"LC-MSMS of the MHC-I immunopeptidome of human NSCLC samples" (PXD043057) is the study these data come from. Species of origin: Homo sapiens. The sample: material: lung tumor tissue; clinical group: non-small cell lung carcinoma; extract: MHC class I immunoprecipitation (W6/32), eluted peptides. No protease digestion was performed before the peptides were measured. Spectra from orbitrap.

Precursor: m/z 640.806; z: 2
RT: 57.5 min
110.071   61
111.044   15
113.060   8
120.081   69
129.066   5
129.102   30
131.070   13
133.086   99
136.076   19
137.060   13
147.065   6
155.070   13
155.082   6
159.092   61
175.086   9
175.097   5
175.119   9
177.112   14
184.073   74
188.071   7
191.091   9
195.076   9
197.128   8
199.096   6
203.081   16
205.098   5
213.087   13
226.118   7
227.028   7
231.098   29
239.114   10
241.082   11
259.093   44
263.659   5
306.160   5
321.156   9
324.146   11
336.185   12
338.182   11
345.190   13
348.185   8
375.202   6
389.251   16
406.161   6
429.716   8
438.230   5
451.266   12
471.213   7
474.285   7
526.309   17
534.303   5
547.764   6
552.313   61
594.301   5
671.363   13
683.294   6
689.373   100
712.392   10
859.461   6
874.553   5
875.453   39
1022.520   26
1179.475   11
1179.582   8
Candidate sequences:
- EEFWHTIRY [very strong]
Formula: C61H81N15O16 | Explained intensity: 55% | Source protein: RWD domain-containing protein 2A (RWDD2A, Q9UIY3) | Location: 205-213 | Precursor neutral mass: 1279.597 Da
What each peak is: y5 (689.373); immonium F (120.081); immonium H (110.071); immonium W (159.092); y4 (552.313); b2 (259.093); y6 (875.453); a2 (231.098); y7 (1022.520); immonium Y (136.076); y5-18 (671.363); y5(2+) (345.190); y3 (451.266); y5-18(2+) (336.185); y2 (338.182); b2-18 (241.082); internal WH (324.146); internal HT (239.114); y2-17 (321.156); y6-17(2+) (429.716); internal FWH (471.213); b3 (406.161); y6(2+) (438.230); y4-18 (534.303)